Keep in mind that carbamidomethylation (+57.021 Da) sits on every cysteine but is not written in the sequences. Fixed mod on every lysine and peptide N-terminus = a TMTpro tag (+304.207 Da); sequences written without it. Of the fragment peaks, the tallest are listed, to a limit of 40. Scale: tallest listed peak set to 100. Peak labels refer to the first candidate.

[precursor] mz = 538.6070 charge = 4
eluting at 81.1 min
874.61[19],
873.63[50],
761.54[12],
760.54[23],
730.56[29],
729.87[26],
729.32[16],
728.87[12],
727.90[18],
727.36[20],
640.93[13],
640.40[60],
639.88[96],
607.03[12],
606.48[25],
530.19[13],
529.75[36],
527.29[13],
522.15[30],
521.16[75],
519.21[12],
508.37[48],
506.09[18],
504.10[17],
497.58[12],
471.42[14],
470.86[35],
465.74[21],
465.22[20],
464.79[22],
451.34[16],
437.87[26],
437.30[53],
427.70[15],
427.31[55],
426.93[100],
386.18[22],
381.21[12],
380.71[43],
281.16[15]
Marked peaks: 451.34 [y1], 508.37 [y2], 470.86 [y3^2], 639.88 [y6^2], 427.31 [y6^3], 464.79 [y7^3], 760.54 [b5], 873.63 [b6], 437.30 [b6^2], 606.48 [b9^2], 761.54 [b5 iso1], 874.61 [b6 iso1]
Peptide call: ATALVLPQLKGK (99%)
Mods: only the fixed ones | Chemical formula: C81[13C]21H178N18[15N]6O24 | Explained intensity: 39% | Bond coverage: 5 of 11

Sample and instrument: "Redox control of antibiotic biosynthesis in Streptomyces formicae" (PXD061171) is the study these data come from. The sample was sourced from Streptomyces formicae. The sample: material: whole-cell biomass; medium: SFM agar; time: 5 days growth. Protease for the digest: trypsin. The measurements used Orbitrap Eclipse as the mass spectrometer and CID for fragmentation. Expect fragment mass errors of up to 0.5 m/z.